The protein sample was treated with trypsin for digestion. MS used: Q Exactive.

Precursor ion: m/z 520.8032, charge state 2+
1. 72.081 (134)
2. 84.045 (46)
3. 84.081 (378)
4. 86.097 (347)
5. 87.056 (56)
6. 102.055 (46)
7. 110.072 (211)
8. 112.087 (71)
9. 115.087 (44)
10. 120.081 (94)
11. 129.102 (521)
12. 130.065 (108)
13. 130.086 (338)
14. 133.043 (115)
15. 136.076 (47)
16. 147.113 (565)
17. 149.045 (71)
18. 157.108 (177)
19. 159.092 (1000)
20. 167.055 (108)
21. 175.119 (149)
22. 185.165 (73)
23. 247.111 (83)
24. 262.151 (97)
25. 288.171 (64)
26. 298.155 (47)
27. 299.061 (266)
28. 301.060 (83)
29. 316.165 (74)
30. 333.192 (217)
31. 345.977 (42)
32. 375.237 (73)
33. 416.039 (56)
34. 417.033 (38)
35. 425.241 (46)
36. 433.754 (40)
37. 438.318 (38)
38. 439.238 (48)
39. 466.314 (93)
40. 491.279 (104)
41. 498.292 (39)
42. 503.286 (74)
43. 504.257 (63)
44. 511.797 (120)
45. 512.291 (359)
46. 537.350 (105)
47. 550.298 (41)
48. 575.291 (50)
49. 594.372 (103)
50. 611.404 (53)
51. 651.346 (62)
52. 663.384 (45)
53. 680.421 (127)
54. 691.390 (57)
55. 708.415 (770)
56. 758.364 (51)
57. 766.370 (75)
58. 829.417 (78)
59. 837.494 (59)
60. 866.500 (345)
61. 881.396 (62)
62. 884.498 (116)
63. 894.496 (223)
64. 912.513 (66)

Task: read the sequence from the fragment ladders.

Converting the precursor at m/z 520.8032 (2+) to neutral mass gives 1039.592 Da.

For the y series, read from the C-terminus and start from water plus a proton (19.018):
y1 147.113: +128.095 = K
y2 333.192: +186.079 = W
y4 504.257: +171.065 = maybe G + N; order not shown
y5 575.291: +71.034 = A
y? 884.498: +309.207 = a gap (residues unknown)
MH+ minus the last y ion: 156.10 = R

b fragments, read from the N-terminus, starting with one proton (1.007):
b? 466.314: +465.307 = a gap (residues unknown)
b? 537.350: +71.036 = A
b? 594.372: +57.022 = G
b? 708.415: +114.043 = N
b? 894.496: +186.081 = W
What is left from the last b ion to MH+ less water: 128.09 = K

These steps get as far as R[gap 309.207]AGNWK, leaving the gaps open.

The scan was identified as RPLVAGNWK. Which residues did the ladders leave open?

309.207: PLV, 309.205 by calculation
Its calculated mass is 1039.593 Da, and the precursor gives 1039.592.

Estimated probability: 99%
Fragment ions: V immonium (72.081) | K-NH3 immonium (84.081) | L/I immonium (86.097) | N immonium (87.056) | R-NH3 immonium (112.087) | y1-H2O (129.102) | y1-NH3 (130.086) | y1 (147.113) | W immonium (159.092) | y2-NH3 (316.165) | y2 (333.192) | a4 (438.318) | b8-NH3++ (439.238) | b4 (466.314) | y4 (504.257) | parent-H2O++ (511.797) | parent-NH3++ (512.291) | b5 (537.350) | y5 (575.291) | b6 (594.372) | a7 (680.421) | b7-NH3 (691.390) | b7 (708.415) | a8 (866.500) | y8 (884.498) | b8 (894.496)